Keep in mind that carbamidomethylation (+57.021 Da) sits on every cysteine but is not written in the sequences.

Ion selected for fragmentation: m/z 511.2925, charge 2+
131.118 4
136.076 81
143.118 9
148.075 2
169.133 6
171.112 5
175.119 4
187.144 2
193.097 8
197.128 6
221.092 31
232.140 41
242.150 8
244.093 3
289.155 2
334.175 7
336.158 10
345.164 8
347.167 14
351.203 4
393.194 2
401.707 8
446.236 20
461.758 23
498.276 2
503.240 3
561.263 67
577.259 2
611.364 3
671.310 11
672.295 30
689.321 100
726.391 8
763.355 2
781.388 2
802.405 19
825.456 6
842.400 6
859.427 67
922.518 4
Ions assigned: {"461.758": "y8^2", "726.391": "y6", "197.128": "b2", "825.456": "y7", "169.133": "a2", "922.518": "y8", "175.119": "y1", "611.364": "y5", "498.276": "y4"}
Shortlist: {"VPVDIHVSR": "fairly high, 90%"}
Mods: none | Elemental formula: C45H76N14O13 | Calculated mass: 1020.5716 Da | Share of listed intensity explained: 10% | Cleavages seen: 6 of 8 | From protein: Signal peptidase complex subunit 3 (spcs3, A0A8D3AW07) | Protein positions: 37-45
Probable co-eluting peptide: YGIQDVDGR, charge 2, m/z 511.75; its peaks: b2 221.092, y2 232.140, b3 334.175, y3 347.167, y4 446.236, y5 561.263, b5 577.259, y6 689.321, y7 802.405, y8 859.427

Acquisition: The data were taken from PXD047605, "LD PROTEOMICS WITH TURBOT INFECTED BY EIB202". The biological material was derived from Scophthalmus maximus. Recorded for this sample: material: liver lipid droplets; time: 48 hours post-injection; treatment: PBS injection (control). Protease for the digest: trypsin. Setup: Q Exactive HF, HCD.